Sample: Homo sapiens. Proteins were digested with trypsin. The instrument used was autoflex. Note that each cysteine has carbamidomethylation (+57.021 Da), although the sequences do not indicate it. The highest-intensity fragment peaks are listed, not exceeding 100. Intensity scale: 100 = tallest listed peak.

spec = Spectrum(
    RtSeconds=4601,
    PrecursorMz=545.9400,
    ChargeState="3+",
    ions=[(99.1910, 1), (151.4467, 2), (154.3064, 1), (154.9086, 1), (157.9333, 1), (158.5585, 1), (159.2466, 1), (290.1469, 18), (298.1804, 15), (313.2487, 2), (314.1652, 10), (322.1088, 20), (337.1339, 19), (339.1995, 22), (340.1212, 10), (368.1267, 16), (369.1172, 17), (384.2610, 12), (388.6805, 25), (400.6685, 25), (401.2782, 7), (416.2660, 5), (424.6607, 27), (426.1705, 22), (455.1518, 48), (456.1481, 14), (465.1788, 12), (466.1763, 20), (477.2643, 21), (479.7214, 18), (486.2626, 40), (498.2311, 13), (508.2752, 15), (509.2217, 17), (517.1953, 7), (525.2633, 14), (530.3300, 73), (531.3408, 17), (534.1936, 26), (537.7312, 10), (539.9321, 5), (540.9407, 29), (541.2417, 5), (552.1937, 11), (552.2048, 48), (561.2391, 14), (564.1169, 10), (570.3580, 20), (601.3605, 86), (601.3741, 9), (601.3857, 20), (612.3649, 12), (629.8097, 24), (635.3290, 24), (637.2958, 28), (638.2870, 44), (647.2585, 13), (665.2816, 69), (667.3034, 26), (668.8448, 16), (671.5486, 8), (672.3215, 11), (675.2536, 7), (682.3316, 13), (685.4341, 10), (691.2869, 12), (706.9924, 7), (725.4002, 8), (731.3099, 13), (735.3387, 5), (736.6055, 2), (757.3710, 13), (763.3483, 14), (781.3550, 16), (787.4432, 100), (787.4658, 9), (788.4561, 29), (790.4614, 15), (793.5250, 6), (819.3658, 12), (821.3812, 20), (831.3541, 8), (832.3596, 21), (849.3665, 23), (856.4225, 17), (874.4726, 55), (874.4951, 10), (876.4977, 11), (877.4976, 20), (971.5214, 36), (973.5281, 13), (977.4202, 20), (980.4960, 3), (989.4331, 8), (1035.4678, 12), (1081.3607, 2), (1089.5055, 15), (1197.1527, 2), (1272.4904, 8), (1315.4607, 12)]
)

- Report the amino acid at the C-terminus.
  R, that is, arginine.

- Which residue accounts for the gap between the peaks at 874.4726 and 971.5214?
  The observed gap, 97.0488, agrees with the residue mass of proline (P), 97.0528.

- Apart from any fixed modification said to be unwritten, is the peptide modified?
  No modification to report.

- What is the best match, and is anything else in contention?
  DSHDPLPSWAELLR (secure, 99%)

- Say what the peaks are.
  322.1088,b3-18
340.1212,b3
384.2610,y3-17
401.2782,y3
455.1518,b4
477.2643,y8-18^2
486.2626,y8^2
509.2217,b9-18^2
530.3300,y4
534.1936,b5-18
539.9321,precursor-18^3
552.2048,b5
601.3605,y5
665.2816,b6
787.4432,y6
831.3541,b8-18
849.3665,b8
874.4726,y7
971.5214,y8
1035.4678,b9